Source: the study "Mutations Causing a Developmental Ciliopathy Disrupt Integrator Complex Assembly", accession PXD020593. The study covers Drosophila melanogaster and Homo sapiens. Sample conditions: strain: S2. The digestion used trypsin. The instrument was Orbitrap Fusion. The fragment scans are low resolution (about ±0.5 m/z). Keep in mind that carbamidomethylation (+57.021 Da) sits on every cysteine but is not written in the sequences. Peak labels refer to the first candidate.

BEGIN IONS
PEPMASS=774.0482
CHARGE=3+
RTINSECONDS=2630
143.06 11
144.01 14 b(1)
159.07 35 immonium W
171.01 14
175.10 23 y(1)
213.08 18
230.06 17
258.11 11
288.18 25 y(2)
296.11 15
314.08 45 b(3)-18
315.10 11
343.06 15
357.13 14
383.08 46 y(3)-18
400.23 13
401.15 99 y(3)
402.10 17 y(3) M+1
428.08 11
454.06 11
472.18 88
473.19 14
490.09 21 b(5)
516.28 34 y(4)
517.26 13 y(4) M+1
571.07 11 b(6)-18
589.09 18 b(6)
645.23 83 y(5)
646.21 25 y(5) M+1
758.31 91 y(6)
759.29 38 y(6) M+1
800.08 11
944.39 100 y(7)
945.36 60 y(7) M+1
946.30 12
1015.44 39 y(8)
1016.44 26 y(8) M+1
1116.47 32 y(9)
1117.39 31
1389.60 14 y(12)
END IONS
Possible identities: {"[Acetyl]-TSTSAVDGGLGSETAWLEDLLR": 0.99}
Molecular formula: C99H158N26O38; Calculated mass: 2319.1230 Da; Mass error: -0.1 ppm; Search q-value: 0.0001; Protein: Activated Cdc42 kinase Ack (Ack, Q9VZI2); Precursor neutral mass: 2319.123 Da; Stretches of unproven order: S2-A5, D7-L10, G11-E13